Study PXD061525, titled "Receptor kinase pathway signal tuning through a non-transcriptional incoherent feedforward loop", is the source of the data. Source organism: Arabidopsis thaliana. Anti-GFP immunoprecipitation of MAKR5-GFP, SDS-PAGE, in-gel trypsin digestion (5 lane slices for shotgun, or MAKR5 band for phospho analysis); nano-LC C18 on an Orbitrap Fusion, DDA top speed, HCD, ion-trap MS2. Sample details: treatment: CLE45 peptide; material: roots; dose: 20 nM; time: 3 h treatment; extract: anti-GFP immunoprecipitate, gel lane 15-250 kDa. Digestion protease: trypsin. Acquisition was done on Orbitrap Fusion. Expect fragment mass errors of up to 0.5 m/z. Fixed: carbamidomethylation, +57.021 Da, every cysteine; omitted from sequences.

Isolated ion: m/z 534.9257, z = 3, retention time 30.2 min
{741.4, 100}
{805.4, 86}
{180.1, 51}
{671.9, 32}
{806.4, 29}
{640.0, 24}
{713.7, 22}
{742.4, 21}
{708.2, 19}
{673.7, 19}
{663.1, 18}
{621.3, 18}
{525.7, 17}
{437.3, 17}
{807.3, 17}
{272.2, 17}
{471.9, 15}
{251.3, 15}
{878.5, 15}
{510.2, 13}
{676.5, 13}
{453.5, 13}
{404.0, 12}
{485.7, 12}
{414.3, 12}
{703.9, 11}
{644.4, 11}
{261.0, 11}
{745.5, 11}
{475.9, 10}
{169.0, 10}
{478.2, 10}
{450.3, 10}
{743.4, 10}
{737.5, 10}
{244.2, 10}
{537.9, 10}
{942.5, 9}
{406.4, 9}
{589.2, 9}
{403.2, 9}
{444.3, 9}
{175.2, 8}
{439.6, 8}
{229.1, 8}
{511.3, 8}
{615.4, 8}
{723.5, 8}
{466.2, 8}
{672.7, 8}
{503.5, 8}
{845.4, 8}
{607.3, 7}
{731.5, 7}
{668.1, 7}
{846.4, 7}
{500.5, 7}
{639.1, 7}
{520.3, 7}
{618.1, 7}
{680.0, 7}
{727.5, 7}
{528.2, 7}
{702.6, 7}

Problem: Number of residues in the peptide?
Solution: It has 14 residues.

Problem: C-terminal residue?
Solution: Residue: arginine (R).

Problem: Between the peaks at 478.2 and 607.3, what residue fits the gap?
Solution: Measured gap 129.1 versus residue mass 129.0: a match to glutamate (E).

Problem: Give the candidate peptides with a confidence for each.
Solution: {"LM(+15.99)TGELHPTEGM(+15.99)VR": 0.99}

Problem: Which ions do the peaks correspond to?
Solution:
| m/z | ion |
|---|---|
| 175.2 | y1 |
| 261.0 | b2 |
| 403.2 | y7 2+ or y3-H2O |
| 471.9 | y8 2+ |
| 478.2 | y4 |
| 528.2 | y9 2+ |
| 589.2 | y5-H2O |
| 607.3 | y5 |
| 621.3 | y11 2+ |
| 671.9 | y12 2+ |
| 708.2 | y6 |
| 745.5 | y13 2+ |
| 805.4 | y7 |
| 806.4 | y7 isotope |
| 942.5 | y8 |

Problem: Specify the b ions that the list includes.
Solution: b2.

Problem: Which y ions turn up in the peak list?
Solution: y1, y4, y5, y6, y7, y8, y9, y11, y12 and y13.